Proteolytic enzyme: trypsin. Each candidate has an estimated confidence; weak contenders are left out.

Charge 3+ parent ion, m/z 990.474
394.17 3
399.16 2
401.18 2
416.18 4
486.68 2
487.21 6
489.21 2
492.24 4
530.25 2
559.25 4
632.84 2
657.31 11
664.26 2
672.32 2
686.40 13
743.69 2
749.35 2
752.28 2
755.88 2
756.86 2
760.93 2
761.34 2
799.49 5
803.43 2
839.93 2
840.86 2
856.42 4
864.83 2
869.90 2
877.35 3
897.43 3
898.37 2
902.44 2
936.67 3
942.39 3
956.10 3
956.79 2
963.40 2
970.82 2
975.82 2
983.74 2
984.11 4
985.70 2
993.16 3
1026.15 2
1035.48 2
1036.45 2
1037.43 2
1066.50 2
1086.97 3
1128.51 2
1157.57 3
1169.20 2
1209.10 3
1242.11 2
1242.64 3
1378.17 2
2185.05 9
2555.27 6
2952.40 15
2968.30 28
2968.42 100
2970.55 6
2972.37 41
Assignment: GTDAAAAVQASYDDDKTDEFVLPTVIEK, probability 90%
PTMs: none
Theoretical neutral mass: 2968.4189 Da
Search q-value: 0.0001
Residues the ladder does not order: G1-A5, A7-V8, S11-T17, E19-F20, P23-K28
Fragment matches: 686.40 y6+, 799.49 y7+ +L, 2185.05 y19+, 1242.11 y22++ +AVQ, 416.18 b5+, 487.21 b6+ +A, 657.31 b8+ +AV, 856.42 b10+ +QA, 840.86 b17++, 898.37 b18++ +D, 1036.45 b20++ +EF